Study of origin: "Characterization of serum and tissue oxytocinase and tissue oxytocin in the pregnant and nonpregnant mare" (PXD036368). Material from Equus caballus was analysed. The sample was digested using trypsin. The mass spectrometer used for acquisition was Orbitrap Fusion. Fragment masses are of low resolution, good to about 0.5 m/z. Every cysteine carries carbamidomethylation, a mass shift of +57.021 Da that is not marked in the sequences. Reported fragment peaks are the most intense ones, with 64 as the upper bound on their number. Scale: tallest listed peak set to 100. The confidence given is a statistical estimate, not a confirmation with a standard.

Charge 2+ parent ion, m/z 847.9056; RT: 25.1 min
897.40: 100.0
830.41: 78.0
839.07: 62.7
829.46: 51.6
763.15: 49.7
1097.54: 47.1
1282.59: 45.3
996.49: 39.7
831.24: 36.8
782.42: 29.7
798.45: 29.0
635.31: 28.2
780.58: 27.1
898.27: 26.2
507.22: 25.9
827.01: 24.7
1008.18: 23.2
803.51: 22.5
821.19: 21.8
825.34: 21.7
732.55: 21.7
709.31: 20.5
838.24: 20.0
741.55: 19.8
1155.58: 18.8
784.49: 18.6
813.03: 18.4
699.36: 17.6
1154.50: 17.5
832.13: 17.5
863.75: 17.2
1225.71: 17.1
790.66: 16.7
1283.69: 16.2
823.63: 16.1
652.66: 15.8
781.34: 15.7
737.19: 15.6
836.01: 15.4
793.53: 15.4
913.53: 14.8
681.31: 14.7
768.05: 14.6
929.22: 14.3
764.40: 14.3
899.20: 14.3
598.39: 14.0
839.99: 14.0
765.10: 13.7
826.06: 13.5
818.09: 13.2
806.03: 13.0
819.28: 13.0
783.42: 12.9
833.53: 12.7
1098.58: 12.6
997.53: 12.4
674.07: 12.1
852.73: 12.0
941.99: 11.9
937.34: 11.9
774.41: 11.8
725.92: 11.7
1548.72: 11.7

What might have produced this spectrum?
AVIEGQTVDFQCEAK, near certain, 99%

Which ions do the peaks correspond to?
507.22 [y4]; 598.39 [b6]; 635.31 [y5]; 681.31 [b7-H2O]; 699.36 [b7]; 763.15 [y13 2+]; 764.40 [y6-H2O]; 782.42 [y6]; 783.42 [y6 M+1]; 798.45 [b8]; 839.07 [precursor-H2O 2+]; 897.40 [y7]; 898.27 [y7 M+1]; 913.53 [b9]; 996.49 [y8]; 997.53 [y8 M+1]; 1097.54 [y9]; 1098.58 [y9 M+1]; 1225.71 [y10]; 1282.59 [y11]; 1283.69 [y11 M+1]; 1548.72 [b14]

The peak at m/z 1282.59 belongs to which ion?
m/z 1282.59 is y11: the last 11 residues (GQTVDFQCEAK), charge 1+.